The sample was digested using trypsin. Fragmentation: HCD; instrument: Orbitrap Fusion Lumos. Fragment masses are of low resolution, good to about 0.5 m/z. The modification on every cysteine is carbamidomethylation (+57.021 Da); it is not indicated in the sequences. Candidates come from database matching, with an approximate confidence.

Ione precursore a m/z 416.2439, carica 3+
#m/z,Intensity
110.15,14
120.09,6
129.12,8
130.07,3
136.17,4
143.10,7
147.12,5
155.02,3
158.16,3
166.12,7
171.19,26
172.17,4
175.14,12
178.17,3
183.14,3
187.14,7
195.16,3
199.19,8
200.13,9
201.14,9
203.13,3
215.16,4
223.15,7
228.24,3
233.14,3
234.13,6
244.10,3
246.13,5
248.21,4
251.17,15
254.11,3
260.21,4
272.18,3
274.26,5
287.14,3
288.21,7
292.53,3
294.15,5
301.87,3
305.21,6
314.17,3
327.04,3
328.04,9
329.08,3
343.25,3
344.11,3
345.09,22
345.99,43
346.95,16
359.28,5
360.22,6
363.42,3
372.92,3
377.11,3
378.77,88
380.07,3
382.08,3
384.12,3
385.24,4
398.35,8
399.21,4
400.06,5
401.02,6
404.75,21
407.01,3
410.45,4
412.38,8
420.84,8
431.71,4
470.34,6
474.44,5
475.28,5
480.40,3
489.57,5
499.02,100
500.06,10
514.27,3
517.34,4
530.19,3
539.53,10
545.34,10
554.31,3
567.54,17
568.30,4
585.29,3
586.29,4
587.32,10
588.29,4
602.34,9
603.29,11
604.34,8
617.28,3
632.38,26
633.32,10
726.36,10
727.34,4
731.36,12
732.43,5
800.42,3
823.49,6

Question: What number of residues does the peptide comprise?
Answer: It has 11 residues.

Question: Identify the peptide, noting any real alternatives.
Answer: LHGVPRPLAMR
Reliability: secure, 99%
Also possible: -

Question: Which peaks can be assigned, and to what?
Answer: 499.02 (y9++), 378.77 (y10+++), 567.54 (y10++), 251.17 (b2), 110.15 (imm. H), 175.14 (y1), 587.32 (y5), 588.29 (y5 isotope)

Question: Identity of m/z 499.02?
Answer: The ion y9++ gives the peak at m/z 499.02; it corresponds to the last 9 residues (GVPRPLAMR), charge 2+.

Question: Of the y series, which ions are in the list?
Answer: y1, y5, y9 and y10.

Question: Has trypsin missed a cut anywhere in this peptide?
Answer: None.